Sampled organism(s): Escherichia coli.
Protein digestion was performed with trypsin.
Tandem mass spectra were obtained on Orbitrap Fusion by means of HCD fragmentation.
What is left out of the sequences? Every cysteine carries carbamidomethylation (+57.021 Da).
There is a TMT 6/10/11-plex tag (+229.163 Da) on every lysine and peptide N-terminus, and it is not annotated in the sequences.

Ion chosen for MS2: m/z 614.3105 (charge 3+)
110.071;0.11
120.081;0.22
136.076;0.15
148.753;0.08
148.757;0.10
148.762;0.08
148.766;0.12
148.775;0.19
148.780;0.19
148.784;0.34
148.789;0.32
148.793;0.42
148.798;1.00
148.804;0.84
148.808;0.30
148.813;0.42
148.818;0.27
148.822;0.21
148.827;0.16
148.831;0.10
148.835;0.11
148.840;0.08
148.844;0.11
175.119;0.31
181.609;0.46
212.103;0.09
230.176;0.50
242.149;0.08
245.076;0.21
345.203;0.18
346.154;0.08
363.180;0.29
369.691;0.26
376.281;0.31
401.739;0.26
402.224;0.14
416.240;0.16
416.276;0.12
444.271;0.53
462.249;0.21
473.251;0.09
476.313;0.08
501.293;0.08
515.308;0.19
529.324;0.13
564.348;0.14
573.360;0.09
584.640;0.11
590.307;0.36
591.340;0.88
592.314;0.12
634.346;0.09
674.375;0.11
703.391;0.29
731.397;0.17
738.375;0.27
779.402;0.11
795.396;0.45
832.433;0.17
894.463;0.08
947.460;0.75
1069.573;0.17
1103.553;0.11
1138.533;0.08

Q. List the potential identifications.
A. DVFM[Oxidation]GVDELQVGMR
How sure: near certain
Other possibilities: none found

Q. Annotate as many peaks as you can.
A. 591.340 -> b3, 947.460 -> y8, 444.271 -> b2, 795.396 -> b5, 590.307 -> y5, 175.119 -> y1, 363.180 -> y3, 703.391 -> y6, 738.375 -> b4, 120.081 -> imm. F, 462.249 -> y4, 345.203 -> b1, 832.433 -> y7, 731.397 -> b5-CH4SO, 416.276 -> a2, 1103.553 -> y10, 674.375 -> b4-CH4SO, 894.463 -> b6, 1138.533 -> b8, 346.154 -> y3-NH3

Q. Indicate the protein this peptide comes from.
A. FKBP-type peptidyl-prolyl cis-trans isomerase SlyD (slyD, P0A9L1), residues 82 to 95.

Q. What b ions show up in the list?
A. b1, b2, b3, b4, b5, b6 and b8.